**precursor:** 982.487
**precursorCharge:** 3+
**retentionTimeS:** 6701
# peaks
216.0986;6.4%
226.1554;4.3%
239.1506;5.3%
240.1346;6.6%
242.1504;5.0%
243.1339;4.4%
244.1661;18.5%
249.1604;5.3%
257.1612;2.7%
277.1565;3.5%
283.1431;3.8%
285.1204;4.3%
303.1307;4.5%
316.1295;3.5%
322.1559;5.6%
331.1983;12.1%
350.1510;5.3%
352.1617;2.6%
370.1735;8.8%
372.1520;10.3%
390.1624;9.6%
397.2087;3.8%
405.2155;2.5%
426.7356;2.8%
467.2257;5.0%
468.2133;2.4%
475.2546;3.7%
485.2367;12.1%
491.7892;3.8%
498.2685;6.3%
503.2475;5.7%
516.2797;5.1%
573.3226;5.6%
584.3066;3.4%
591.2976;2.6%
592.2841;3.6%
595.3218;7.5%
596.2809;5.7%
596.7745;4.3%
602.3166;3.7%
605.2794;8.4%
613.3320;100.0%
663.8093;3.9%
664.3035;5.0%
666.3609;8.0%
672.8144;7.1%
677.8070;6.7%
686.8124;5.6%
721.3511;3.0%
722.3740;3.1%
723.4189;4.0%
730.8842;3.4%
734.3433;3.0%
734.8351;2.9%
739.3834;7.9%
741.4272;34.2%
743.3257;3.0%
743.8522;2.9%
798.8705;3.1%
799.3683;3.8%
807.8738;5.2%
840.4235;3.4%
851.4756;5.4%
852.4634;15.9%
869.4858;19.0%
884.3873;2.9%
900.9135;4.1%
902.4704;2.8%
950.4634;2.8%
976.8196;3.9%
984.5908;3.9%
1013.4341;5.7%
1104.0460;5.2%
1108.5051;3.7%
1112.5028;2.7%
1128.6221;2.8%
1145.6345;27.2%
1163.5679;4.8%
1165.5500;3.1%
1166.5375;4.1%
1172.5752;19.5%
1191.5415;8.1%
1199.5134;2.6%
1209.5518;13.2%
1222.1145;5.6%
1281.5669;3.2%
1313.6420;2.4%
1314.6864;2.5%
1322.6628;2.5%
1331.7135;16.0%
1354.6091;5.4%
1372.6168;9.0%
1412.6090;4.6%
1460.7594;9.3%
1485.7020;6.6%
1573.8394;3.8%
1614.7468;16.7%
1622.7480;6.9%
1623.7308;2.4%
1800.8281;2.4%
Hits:
1) SSQSIVHTN(-17.03)GNTYLEWYLQKPGQSPK [less likely, 35%]
2) SSQSIVHTNGN(-17.03)TYLEWYLQKPGQSPK [less likely, 35%]
Positional isomers that this scan does not fully resolve.
Measured neutral mass: 2944.439 Da
What each peak is, taking the likeliest candidate:
244.1661: y2
331.1983: y3
516.2797: y5
613.3320: y6
741.4272: y7
869.4858: y8
491.7892: y9 2+
1145.6345: y10
573.3226: y10 2+
1331.7135: y11
666.3609: y11 2+
1460.7594: y12
730.8842: y12 2+
1573.8394: y13
1104.0460: y19 2+
1172.5752: y20 2+
1222.1145: y21 2+
303.1307: b3
390.1624: b4
503.2475: b5
602.3166: b6
840.4235: b8
1108.5051: b11
1209.5518: b12
605.2794: b12 2+
1372.6168: b13
686.8124: b13 2+
1485.7020: b14
1614.7468: b15
807.8738: b15 2+
1800.8281: b16
900.9135: b16 2+
226.1554: y2-H2O
498.2685: y5-H2O
595.3218: y6-H2O
723.4189: y7-H2O
851.4756: y8-H2O
852.4634: y8-NH3
426.7356: y8-NH3 2+
1314.6864: y11-NH3
722.3740: y12-NH3 2+
1163.5679: y20-H2O 2+
285.1204: b3-H2O
372.1520: b4-H2O
485.2367: b5-H2O
584.3066: b6-H2O
1191.5415: b12-H2O
596.2809: b12-H2O 2+
1354.6091: b13-H2O
677.8070: b13-H2O 2+
734.3433: b14-H2O 2+
734.8351: b14-NH3 2+
798.8705: b15-H2O 2+
799.3683: b15-NH3 2+
475.2546: a5
976.8196: parent-NH3 3+
216.0986: internal SQ
242.1504: internal LQ
243.1339: internal LE
249.1604: internal YL-CO
257.1612: internal QK
277.1565: internal YL
283.1431: internal PGQ
316.1295: internal EW
322.1559: internal WY-CO
350.1510: internal WY
370.1735: internal PGQS
405.2155: internal YLQ
467.2257: internal PGQSP
591.2976: internal WYLQ

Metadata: Protein digestion was performed with trypsin. The fragmentation method was HCD, and the measurements were made on Q Exactive HF.